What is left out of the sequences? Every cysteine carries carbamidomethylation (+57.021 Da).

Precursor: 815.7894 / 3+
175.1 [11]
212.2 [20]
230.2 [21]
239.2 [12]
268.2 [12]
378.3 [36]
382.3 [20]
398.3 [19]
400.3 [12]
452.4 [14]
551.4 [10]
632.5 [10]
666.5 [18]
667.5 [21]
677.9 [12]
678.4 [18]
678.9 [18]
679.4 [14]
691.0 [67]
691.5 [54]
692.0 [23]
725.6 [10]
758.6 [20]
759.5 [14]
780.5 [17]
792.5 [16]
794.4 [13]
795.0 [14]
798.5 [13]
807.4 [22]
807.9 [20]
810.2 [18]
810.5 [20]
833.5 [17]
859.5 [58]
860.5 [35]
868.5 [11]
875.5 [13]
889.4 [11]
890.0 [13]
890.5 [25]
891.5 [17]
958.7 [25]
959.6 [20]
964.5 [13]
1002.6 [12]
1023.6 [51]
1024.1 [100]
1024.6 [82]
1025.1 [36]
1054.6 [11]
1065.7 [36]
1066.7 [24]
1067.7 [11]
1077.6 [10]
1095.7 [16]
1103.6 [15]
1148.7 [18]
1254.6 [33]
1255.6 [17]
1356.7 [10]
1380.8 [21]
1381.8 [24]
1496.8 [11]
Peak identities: 175.1 = y(1) +R, 758.6 = y(8), 859.5 = y(9) +T, 958.7 = y(10) +V, 1095.7 = y(11) +H, 1380.8 = y(14) +PTS, 691.0 = y(14) 2+, 833.5 = y(17) 2+ +AVD, 890.0 = y(18) 2+ +L, 1023.6 = y(21) 2+ +PAV, 725.6 = y(22) 3+ +K, 400.3 = b(4), 667.5 = b(7) +PAV, 780.5 = b(8) +L, 1065.7 = b(11) +AVD, 632.5 = b(13) 2+ +PT, 794.4 = b(16) 2+ +SHV, 382.3 = b(4)-H2O, 551.4 = b(6)-NH3, 810.2 = parent-H2O 3+, 860.5 = y(9) M+1, 1066.7 = b(11) M+1
First choice: LGTKPAVLAVDPTSHVTGGAILGDR [0.90]
PTMs: none
Elemental formula: C107H181N31O34
Calculated mass: 2444.3387 Da
Mass error: +3.1 ppm
Bond coverage: 11 of 24
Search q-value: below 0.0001
Protein: LAO/AO transport system ATPase (Nmar_0955, A9A2E0)
Position in protein: 70-94
Species: Nitrosopumilus maritimus
Measured neutral mass: 2444.346 Da
Residues whose order the peaks leave open: L1-T3, P5-V7, A9-D11, P12-T13, G18-D24

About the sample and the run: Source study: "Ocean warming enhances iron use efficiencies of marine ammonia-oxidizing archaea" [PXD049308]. Material from Nitrosopumilus maritimus SCM1 was analysed. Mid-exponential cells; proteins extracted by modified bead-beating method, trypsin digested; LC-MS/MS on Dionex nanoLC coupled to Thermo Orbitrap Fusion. Protease: trypsin. The instrument used was Orbitrap Fusion. Fragment m/z values are accurate only to about 0.5.